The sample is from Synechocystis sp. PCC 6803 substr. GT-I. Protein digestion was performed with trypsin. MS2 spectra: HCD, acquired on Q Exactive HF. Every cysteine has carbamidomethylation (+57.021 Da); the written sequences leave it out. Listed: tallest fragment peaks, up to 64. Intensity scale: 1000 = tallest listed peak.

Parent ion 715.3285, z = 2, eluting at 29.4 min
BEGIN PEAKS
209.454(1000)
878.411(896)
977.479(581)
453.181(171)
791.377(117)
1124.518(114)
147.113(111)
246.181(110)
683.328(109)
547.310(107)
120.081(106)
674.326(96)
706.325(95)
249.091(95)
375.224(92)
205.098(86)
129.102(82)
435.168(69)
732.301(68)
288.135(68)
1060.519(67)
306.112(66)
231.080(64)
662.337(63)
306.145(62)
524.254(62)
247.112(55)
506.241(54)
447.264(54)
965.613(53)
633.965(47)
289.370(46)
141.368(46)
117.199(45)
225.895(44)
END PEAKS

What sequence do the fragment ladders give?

Taking the precursor at m/z 715.3285 with its charge of 2+, we get a neutral mass of 1428.642 Da.

Take water plus a proton (19.018) as the start and read the y series from the C-terminus:
y1 147.113: +128.095 = K
y2 246.181: +99.068 = V
y3 375.224: +129.043 = E
y5 547.310: +172.086 = a mass that would fit A + T
y6 662.337: +115.027 = D
y7 791.377: +129.040 = E
y8 878.411: +87.034 = S
y9 977.479: +99.068 = V
y10 1124.518: +147.039 = M(+15.99)
Spacing between the final y ion and MH+: 305.13 = unidentified residues

Starting from a proton (1.007), the b series reads from the N-terminus:
b2 205.098: +204.091 = a mass that would fit F + G
b3 306.145: +101.047 = T
b4 453.181: +147.036 = M(+15.99)

Result: {204.091}TM(+15.99)VSED{172.086}EVK, incomplete where a mass is shown.

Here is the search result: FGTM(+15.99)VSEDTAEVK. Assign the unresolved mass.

204.091: FG, 204.090 by calculation
172.086: TA, 172.085 by calculation
Peptide mass: 1428.644 Da (calculated).

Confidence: almost certain
Peak annotations: imm F 120.08; y1-H2O 129.10; y1 147.11; b2 205.10; int(TM(+15.99)-H2O) 231.08; y2 246.18; int(M(+15.99)V) 247.11; int(TM(+15.99)) 249.09; b3-H2O 288.14; int(GTM(+15.99)) 306.11; b3 306.15; y3 375.22; b4-H2O 435.17; b4 453.18; y5 547.31; y6 662.34; precursor-CH4SO++ 683.33; precursor-H2O++ 706.33; y7 791.38; y8 878.41; y9 977.48; y10-CH4SO 1060.52; y10 1124.52